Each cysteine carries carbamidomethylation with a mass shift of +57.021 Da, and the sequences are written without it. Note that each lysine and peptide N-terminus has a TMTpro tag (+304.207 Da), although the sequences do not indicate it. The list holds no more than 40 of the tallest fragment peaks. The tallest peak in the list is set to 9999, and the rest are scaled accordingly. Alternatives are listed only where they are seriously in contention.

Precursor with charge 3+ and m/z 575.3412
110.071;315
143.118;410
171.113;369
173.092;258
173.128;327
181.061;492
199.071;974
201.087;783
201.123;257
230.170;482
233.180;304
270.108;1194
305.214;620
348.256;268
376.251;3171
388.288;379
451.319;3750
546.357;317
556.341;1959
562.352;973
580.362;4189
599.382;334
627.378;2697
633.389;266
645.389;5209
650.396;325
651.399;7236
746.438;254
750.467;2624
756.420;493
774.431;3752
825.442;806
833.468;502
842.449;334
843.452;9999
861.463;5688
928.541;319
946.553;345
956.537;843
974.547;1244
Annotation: 451.319 is y1 +K, 580.362 is y2 +E, 651.399 is y3 +A, 750.467 is y4 +V, 376.251 is b1 +A, 645.389 is b4 +PTA, 774.431 is b5 +E, 861.463 is b6 +S, 974.547 is b7 +L, 562.352 is y2-H2O, 633.389 is y3-H2O, 556.341 is b3-H2O, 627.378 is b4-H2O, 756.420 is b5-H2O, 843.452 is b6-H2O, 956.537 is b7-H2O, 348.256 is a1, 546.357 is a3, 746.438 is a5, 833.468 is a6, 946.553 is a7, 143.118 is VA-CO internal, 171.113 is VA internal, 173.092 is TA internal, 173.128 is SL-CO internal, 201.087 is AE internal, 201.123 is SL internal, 305.214 is cleaved tag
Shortlist:
1) APTAESLVAEK, 0.99
Modifications: only the fixed ones
Formula: C64[13C]14H132N14[15N]4O24
Monoisotopic mass: 1723.0013 Da
Mass error: +0.3 ppm
Matched intensity: 90%
Bonds covered: 8 of 10
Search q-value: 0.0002
Observed mass: 1723.002 Da

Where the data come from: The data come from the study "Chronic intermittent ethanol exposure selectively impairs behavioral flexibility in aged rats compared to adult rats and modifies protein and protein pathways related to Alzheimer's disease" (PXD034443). Origin (species): Rattus norvegicus. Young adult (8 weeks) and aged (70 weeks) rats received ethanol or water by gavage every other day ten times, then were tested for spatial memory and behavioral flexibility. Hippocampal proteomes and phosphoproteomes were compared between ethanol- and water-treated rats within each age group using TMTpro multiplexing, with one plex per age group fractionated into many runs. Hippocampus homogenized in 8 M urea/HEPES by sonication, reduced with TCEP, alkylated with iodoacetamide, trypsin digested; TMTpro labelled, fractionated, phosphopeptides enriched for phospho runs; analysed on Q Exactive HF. Protein digestion was performed with trypsin. Run on Q Exactive HF.